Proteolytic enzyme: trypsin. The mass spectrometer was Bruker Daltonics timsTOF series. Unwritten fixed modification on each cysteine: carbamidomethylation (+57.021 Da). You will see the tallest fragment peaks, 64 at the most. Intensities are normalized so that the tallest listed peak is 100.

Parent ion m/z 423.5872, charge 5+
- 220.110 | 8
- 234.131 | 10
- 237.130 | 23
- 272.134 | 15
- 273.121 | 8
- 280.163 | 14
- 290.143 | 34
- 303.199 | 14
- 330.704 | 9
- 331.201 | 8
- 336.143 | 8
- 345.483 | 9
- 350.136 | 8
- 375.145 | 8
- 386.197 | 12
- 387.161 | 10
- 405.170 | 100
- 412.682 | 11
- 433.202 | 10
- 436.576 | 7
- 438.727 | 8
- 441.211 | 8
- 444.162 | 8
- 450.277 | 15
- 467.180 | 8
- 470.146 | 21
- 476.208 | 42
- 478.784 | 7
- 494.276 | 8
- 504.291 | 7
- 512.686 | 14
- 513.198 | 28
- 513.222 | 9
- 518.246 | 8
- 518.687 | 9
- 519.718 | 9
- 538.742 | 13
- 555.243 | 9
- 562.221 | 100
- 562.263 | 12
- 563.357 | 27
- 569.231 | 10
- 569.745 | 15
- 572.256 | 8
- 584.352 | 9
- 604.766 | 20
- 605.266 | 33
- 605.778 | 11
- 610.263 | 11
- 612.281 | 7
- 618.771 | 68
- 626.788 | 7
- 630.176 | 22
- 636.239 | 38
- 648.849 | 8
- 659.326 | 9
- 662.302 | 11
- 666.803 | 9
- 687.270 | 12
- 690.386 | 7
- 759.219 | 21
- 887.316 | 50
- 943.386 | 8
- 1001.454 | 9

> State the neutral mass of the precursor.
2112.900 Da, the result of (m/z minus 1.00728) times 5.

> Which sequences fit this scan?
VHKECCHGDLLECADDR [almost certain]

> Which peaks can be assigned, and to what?
237.130  b2
272.134  y2-H2O
273.121  y2-NH3
290.143  y2
375.145  b9³⁺
387.161  y3-H2O
405.170  y3
470.146  int CHGD
476.208  y4
494.276  b4
562.221  b9²⁺
610.263  b10-NH3²⁺
618.771  b10²⁺
636.239  y5
666.803  b11-NH3²⁺